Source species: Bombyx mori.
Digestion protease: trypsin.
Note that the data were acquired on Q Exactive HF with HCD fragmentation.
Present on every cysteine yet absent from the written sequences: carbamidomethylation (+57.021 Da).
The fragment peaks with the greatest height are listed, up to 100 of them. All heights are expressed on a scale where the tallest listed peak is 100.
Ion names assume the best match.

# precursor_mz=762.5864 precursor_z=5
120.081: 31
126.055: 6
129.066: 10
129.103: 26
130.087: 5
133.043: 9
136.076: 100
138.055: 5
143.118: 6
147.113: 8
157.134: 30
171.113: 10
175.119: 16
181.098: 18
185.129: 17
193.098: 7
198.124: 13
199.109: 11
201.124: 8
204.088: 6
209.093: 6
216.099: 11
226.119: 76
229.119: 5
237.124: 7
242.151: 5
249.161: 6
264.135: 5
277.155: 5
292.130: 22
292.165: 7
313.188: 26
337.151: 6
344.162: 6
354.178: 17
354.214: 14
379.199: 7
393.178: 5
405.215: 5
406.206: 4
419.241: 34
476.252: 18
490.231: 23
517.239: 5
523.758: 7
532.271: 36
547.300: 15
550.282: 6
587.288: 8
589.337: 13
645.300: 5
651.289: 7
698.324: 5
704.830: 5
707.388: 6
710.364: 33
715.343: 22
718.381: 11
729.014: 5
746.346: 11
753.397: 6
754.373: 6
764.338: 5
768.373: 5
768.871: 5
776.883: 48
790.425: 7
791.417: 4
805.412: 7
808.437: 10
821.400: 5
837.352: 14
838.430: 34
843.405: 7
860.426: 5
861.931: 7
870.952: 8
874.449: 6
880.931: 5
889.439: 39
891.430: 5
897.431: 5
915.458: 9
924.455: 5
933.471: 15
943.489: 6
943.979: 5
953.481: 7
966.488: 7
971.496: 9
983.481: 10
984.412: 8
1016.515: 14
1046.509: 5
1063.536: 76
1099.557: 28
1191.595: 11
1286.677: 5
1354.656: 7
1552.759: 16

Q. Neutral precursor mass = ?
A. Evaluating 5 × (m/z − 1.00728) gives 3807.896 Da.

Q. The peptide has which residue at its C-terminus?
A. It is arginine (R).

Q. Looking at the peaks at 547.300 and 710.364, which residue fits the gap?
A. It works out to 163.064, which fits tyrosine (Y) (residue mass 163.063).

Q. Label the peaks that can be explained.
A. Imm-F at 120.081; Imm-Y at 136.076; a2 at 157.134; int. PT-CO at 171.113; y1 at 175.119; int. PT-H2O at 181.098; b2 at 185.129; int. QP-CO at 198.124; int. PT at 199.109; int. SQ at 216.099; int. QP at 226.119; int. LQ at 242.151; int. YI-CO at 249.161; int. QY-CO at 264.135; int. YI at 277.155; int. QY at 292.130; b3 at 313.188; int. QPQ at 354.178; int. PQK at 354.214; int. QTY at 393.178; int. LQY at 405.215; y3 at 419.241; b4 at 476.252; int. TYQP at 490.231; int. YQPQ at 517.239; y8-NH3 2+ at 523.758; y8 2+ at 532.271; y4 at 547.300; int. PQPTY at 587.288; b5 at 589.337; int. PQQYQ at 645.300; int. PQKPQQ at 707.388; y5 at 710.364; int. PQPTYQ at 715.343; b6 at 718.381; int. PQQTYQ at 746.346; y12-NH3 2+ at 768.373; y12-NH3 2+ isotope at 768.871; y12 2+ at 776.883; b7 at 805.412; y6-NH3 at 821.400; y6 at 838.430; b15 2+ at 870.952; y14-NH3 2+ at 880.931; y14 2+ at 889.439; b8-H2O at 915.458; b8 at 933.471; b16-NH3 2+ at 943.979; y7 at 966.488; b17 2+ at 1016.515; y8-NH3 at 1046.509; y8 at 1063.536; y9 at 1191.595; b11 at 1286.677; y10 at 1354.656; y12 at 1552.759

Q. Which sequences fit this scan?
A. ALQYIESQPQKPQQTYQPQPTYQPQQYQPFR (99%)

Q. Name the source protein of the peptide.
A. Putative cuticle protein (BmorCPR32, C0H6M4), residues 123 to 153.